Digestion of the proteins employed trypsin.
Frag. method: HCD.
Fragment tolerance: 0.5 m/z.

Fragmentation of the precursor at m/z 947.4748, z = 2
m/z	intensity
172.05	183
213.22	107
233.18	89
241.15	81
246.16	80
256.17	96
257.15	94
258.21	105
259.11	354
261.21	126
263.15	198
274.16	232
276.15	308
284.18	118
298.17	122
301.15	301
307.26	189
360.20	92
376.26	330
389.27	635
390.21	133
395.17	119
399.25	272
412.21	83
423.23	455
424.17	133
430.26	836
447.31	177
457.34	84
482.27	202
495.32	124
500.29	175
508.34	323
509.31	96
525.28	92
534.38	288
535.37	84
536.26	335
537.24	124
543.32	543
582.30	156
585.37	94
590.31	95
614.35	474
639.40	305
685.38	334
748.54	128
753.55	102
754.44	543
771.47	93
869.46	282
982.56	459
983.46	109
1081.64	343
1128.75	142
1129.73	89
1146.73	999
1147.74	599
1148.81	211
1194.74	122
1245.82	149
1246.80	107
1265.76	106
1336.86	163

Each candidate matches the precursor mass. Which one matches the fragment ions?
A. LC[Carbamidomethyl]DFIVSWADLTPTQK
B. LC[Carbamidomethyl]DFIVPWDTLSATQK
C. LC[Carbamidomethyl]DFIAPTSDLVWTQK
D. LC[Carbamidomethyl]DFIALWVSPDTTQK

B, namely LC[Carbamidomethyl]DFIVPWDTLSATQK. Matching the b and y ions to the spectrum gives 8 for A, 11 for B, 6 for C and 6 for D.

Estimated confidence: high
Interpreted peaks: a2 at 246.16; b2-H2O at 256.17; y2-NH3 at 258.21; b2 at 274.16; y3 at 376.26; b3 at 389.27; b3 iso1 at 390.21; y4 at 447.31; a4 at 508.34; y9++ at 525.28; y5 at 534.38; y5 iso1 at 535.37; b4 at 536.26; b4 iso1 at 537.24; y7 or b6 at 748.54; y13++ at 753.55; y10 at 1146.73; y10 iso1 at 1147.74; y11 at 1245.82; y11 iso1 at 1246.80